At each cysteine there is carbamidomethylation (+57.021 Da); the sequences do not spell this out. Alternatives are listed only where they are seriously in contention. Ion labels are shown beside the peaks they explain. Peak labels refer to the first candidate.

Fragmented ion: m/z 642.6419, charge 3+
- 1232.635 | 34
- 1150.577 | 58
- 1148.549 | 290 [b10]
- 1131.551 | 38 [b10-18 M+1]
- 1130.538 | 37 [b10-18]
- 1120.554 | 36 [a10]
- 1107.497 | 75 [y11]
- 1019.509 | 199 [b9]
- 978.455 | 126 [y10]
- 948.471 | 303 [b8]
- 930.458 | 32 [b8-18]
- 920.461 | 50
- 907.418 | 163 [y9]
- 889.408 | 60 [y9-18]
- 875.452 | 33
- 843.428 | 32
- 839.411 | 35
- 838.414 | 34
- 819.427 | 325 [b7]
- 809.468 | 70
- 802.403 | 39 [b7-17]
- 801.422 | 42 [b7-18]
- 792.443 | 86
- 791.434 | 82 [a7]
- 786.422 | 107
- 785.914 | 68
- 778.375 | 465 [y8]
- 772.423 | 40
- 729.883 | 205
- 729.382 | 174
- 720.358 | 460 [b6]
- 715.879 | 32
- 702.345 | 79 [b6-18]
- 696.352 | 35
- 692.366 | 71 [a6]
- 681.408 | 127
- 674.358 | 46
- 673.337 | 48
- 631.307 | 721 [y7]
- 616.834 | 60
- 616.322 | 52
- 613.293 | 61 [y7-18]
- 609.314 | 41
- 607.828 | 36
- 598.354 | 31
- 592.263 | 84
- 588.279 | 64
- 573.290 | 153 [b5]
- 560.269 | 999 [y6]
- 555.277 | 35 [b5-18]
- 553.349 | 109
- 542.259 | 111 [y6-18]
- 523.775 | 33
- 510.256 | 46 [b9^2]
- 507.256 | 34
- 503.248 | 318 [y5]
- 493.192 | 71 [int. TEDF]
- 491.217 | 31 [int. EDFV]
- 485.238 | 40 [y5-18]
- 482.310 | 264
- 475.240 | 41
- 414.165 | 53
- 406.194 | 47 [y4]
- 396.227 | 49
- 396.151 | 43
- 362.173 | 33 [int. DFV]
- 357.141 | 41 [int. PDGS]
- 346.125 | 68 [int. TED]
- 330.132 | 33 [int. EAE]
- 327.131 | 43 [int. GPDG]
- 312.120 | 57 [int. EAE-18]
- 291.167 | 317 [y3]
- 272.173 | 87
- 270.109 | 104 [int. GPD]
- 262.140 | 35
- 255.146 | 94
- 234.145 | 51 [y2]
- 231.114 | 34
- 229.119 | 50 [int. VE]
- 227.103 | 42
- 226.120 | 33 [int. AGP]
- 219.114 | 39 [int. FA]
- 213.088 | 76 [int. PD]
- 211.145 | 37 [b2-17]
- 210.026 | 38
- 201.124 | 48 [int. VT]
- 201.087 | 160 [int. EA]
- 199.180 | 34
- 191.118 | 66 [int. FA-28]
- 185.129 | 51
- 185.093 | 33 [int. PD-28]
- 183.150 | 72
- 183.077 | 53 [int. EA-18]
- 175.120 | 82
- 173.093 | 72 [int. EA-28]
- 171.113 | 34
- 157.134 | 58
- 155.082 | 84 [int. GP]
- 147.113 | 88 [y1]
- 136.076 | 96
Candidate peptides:
1. KVTEDFVEAEFAGPDGSK | very high, 99%
PTMs: none | Molecular formula: C85H128N20O31 | Calculated mass: 1924.9054 Da | Precursor error: -0.8 ppm | Matched intensity: 70% | Bonds covered: 13 of 17 | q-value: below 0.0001 | From protein: NADH:ubiquinone reductase (non-electrogenic) (FUG_LOCUS133109, A0A2H3GJY6) | Residues: 354-371 | Precursor neutral mass: 1924.904 Da | Order not fixed by the main ion series: K1-D5

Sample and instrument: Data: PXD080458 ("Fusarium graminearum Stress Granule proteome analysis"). Derived from Fusarium graminearum. The sample: extract: stress granule-enriched fraction. Digest: trypsin. Measured on Q Exactive.